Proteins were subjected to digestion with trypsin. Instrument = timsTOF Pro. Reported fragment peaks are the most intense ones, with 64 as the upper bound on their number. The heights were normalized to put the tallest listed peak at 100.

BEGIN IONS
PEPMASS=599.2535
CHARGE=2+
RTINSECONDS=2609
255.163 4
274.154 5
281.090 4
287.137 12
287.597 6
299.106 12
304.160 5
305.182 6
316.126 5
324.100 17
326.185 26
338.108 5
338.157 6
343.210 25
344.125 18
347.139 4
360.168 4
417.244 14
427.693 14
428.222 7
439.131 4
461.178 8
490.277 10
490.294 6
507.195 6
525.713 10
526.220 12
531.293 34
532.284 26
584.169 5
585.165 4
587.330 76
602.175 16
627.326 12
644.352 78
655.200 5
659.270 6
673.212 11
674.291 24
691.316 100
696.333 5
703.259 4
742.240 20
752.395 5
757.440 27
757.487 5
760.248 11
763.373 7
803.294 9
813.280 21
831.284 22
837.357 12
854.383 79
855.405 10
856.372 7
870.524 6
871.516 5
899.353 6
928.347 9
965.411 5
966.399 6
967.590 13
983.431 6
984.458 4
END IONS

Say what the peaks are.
{"y2-NH3": 287.137, "y2": 304.160, "a2": 316.126, "b2": 344.125, "y3": 417.244, "y6^2": 427.693, "b3": 507.195, "y4": 531.293, "y5-NH3": 674.291, "y5": 691.316, "y6-NH3": 837.357, "y6": 854.383, "y7-H2O": 965.411, "y7-NH3": 966.399, "y7": 983.431}

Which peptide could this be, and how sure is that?
(+27.99)-WEYC(+57.02)NIER
Confidence in the match: very likely, 90%

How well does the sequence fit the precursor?
Error +0.3 ppm vs. calculated m/z 599.2533.

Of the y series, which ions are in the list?
y2, y3, y4, y5, y6 and y7.

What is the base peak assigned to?
The peak at m/z 691.316 is assigned to y5, which represents the last 5 residues (CNIER), charge 1+.

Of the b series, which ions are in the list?
b2 and b3.